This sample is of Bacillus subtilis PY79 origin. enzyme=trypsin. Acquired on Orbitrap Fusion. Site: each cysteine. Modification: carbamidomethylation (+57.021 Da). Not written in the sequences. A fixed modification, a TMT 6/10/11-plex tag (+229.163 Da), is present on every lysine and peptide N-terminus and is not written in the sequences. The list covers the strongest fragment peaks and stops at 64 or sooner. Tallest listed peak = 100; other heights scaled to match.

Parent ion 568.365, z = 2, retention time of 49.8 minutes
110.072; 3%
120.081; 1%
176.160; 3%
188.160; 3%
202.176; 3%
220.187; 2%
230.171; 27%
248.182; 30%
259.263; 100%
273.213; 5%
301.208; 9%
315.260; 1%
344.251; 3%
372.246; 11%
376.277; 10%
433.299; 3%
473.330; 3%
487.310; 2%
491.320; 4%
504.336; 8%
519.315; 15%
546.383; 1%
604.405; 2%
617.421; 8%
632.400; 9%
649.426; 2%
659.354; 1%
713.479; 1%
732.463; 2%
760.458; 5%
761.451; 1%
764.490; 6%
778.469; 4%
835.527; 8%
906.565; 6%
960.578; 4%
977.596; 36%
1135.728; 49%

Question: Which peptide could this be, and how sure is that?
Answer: AAFLAGK
Assignment confidence: strong, 90%
Other candidates: AAFIAGK, very weak, 10%

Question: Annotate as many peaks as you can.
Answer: Imm-F = 120.081, intact tag = 230.171, a1+ = 273.213, b1+ = 301.208, a2+ = 344.251, b2+ = 372.246, y1+ = 376.277, y2+ = 433.299, y3-NH3+ = 487.310, a3+ = 491.320, y3+ = 504.336, b3+ = 519.315, a4+ = 604.405, y4+ = 617.421, b4+ = 632.400, a6+ = 732.463, b6+ = 760.458, y5+ = 764.490, y6+ = 835.527, prec+ = 1135.728

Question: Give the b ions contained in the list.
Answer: b1, b2, b3, b4 and b6.

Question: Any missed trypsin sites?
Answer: The peptide contains none.

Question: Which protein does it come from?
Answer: 1-deoxy-D-xylulose 5-phosphate reductoisomerase (dxr, O31753), residues 333 to 339.

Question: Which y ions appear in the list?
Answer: y1, y2, y3, y4, y5 and y6.